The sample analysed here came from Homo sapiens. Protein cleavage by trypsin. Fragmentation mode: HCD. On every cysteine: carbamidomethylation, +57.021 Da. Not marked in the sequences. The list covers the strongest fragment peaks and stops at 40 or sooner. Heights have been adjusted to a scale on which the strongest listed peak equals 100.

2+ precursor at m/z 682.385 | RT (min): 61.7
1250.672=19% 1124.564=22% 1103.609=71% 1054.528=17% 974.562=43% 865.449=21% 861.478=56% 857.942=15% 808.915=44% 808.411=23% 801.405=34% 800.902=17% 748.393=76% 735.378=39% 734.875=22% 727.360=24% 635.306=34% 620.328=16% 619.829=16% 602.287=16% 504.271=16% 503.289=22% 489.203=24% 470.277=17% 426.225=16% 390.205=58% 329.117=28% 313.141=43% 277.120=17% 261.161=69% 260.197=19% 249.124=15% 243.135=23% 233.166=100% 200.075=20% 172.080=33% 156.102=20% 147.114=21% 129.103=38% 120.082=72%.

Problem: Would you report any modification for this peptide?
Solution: No, there is none to report.

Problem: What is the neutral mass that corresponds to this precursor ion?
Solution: The neutral mass is 1362.755 Da, from (m/z − 1.00728) × 2.

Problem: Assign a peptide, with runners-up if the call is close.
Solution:
1) LFELILMEDIK (prob. 99%)

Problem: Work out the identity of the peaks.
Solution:
ion	m/z
imm F	120.08
y1-H2O+	129.10
y1+	147.11
a2+	233.17
internal EL	243.14
internal FE-CO	249.12
y2+	260.20
b2+	261.16
internal FE	277.12
b3+	390.21
internal LMED	489.20
b4+	503.29
y4+	504.27
y5+	635.31
y6+	748.39
y7+	861.48
y8+	974.56
y9+	1103.61
y10+	1250.67

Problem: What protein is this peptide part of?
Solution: RAC-gamma serine/threonine-protein kinase (AKT3, Q9Y243), residues 354 to 364.

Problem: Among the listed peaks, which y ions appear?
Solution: y1, y2, y4, y5, y6, y7, y8, y9 and y10.